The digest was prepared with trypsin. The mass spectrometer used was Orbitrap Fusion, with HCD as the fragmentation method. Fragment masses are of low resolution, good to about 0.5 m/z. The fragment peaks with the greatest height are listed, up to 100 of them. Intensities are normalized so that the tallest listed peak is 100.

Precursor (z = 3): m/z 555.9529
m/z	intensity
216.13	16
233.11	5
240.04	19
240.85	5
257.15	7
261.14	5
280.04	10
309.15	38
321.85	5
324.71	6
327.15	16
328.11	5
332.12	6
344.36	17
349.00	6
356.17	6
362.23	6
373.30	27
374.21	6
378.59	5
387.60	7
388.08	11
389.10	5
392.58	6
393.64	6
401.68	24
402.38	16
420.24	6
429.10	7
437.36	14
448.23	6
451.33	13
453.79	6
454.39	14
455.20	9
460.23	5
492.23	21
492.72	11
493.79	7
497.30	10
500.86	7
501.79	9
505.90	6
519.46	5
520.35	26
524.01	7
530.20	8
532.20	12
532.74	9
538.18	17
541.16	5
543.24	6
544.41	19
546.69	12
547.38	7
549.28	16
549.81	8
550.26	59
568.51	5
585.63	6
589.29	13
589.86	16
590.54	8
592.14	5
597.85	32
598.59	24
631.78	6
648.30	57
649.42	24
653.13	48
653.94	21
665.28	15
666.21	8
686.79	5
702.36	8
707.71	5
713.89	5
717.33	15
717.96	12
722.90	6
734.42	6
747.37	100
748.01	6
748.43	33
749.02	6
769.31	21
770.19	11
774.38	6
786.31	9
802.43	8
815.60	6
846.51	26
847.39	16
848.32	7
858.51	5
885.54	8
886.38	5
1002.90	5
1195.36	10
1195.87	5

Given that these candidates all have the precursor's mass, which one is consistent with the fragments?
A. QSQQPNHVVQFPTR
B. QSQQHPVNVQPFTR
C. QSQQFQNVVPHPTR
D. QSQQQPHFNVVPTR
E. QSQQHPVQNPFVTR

QSQQPNHVVQFPTR, option A. Count the b and y ions that match: 14 for A, 11 for B, 8 for C, 5 for D and 5 for E.

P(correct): 99%
Annotation: {"y6": 747.37, "parent-H2O+++": 550.26, "y5": 648.30, "y11-H2O++": 653.13, "y10++": 597.85, "y3": 373.30, "y7": 846.51, "y4": 520.35, "y5 M+1": 649.42, "b7-H2O++": 401.68, "y13++": 769.31, "y8++": 492.23, "b3": 344.36, "b3-NH3": 327.15, "b2": 216.13, "y9++": 549.28, "y7 M+1": 847.39, "b6-H2O": 665.28, "b8-H2O++": 451.33, "b6-H2O M+1": 666.21, "b8++": 460.23}